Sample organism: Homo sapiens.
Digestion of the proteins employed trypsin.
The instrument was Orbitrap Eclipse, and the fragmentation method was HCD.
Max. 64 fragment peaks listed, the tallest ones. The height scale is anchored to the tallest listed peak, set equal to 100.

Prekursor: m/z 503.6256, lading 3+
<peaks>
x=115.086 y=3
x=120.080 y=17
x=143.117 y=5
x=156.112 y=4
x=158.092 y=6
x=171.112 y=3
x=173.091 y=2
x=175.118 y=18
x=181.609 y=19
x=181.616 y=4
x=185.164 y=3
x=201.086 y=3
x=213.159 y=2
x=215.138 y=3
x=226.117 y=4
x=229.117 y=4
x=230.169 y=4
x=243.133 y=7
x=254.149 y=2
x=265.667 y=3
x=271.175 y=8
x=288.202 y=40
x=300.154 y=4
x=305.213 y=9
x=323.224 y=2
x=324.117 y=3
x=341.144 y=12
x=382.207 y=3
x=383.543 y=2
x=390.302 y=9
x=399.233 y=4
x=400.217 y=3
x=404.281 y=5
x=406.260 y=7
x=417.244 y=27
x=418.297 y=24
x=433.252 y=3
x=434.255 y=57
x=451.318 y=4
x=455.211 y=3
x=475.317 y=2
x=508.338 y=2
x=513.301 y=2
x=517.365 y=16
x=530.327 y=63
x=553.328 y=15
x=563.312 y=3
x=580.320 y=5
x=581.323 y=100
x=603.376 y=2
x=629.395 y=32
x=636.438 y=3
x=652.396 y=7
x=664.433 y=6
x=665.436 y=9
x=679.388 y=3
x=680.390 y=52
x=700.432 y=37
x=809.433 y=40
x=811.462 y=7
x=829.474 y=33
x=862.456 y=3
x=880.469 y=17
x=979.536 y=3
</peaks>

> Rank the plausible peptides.
#1 [+304.2071]-EFVEAVLELR, very strong

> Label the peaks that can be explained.
120.080 F immonium | 143.117 internal AV-28 | 158.092 y1-17 | 171.112 internal AV | 173.091 internal EA-28 | 175.118 y1 | 185.164 internal VL-28 | 201.086 internal EA | 213.159 internal VL | 215.138 internal LE-28 | 229.117 internal VE | 243.133 internal LE | 265.667 y4^2 | 271.175 y2-17 | 288.202 y2 | 300.154 internal VEA | 305.213 tag ion | 399.233 y3-18 | 400.217 y3-17 | 406.260 a1 | 417.244 y3 | 434.255 b1 | 513.301 y4-17 | 530.327 y4 | 553.328 a2 | 563.312 b2-18 | 581.323 b2 | 629.395 y5 | 652.396 a3 | 680.390 b3 | 700.432 y6 | 809.433 b4 | 811.462 y7-18 | 829.474 y7 | 862.456 b5-18 | 880.469 b5 | 979.536 b6

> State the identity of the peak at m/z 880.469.
The signal at m/z 880.469 corresponds to b5, namely the first 5 residues (EFVEA), charge 1+.

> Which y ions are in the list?
y1, y2, y3, y4, y5, y6 and y7.

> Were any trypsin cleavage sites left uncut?
No site was missed.